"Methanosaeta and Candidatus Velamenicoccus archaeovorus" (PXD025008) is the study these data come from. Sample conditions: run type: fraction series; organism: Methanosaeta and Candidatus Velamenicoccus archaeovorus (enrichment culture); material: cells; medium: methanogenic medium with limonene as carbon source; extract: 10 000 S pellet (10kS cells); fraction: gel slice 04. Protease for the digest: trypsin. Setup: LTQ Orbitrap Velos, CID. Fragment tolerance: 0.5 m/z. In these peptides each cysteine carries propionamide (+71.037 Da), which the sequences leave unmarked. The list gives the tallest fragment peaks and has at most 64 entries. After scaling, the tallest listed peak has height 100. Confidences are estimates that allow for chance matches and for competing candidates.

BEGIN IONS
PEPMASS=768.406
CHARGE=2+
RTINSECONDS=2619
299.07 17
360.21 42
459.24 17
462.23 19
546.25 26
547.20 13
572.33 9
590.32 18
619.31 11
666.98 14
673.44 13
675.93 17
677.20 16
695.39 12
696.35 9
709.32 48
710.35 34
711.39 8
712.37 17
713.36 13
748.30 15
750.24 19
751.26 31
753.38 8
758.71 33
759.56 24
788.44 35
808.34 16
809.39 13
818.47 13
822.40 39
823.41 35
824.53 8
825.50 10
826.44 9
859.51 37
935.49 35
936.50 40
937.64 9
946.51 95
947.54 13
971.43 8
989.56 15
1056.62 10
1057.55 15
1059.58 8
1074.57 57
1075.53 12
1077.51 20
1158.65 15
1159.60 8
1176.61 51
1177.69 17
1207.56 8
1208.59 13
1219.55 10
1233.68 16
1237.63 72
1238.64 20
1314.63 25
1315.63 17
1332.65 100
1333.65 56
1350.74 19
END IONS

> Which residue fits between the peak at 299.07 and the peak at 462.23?
The gap is 163.16, which matches tyrosine (Y), residue mass 163.06.

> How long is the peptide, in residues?
Its length is 15 residues.

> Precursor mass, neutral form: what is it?
Subtract 1.00728 from the m/z and multiply the result by 2: 1534.797 Da.

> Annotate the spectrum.
360.21 → y(4)
459.24 → y(5) +V
572.33 → y(6) +L
673.44 → y(7) +T
788.44 → y(8) +D
859.51 → y(9) +A
946.51 → y(10) +S
1074.57 → y(11) +Q
1237.63 → y(12) +Y
619.31 → y(12) 2+
1350.74 → y(13) +I
675.93 → y(13) 2+
299.07 → b(3) +GQI
462.23 → b(4) +Y
590.32 → b(5) +Q
677.20 → b(6) +S
748.30 → b(7) +A
1077.51 → b(10) +DTL
1176.61 → b(11) +V
1233.68 → b(12) +G
1332.65 → b(13) +V
1057.55 → y(11)-NH3
1059.58 → b(10)-H2O
1158.65 → b(11)-H2O
1314.63 → b(13)-H2O
947.54 → y(10) iso1
1075.53 → y(11) iso1
1177.69 → b(11) iso1
1238.64 → y(12) iso1
1333.65 → b(13) iso1

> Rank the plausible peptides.
#1 GQIYQSADTLVGVGK - 99%

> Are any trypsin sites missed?
Zero.

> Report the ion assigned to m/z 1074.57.
The signal at m/z 1074.57 is annotated y(11): the last 11 residues (QSADTLVGVGK), charge 1+.

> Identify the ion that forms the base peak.
m/z 1332.65 is labelled b(13), which refers to the first 13 residues (GQIYQSADTLVGV), charge 1+.

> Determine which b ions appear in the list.
b3, b4, b5, b6, b7, b10, b11, b12 and b13.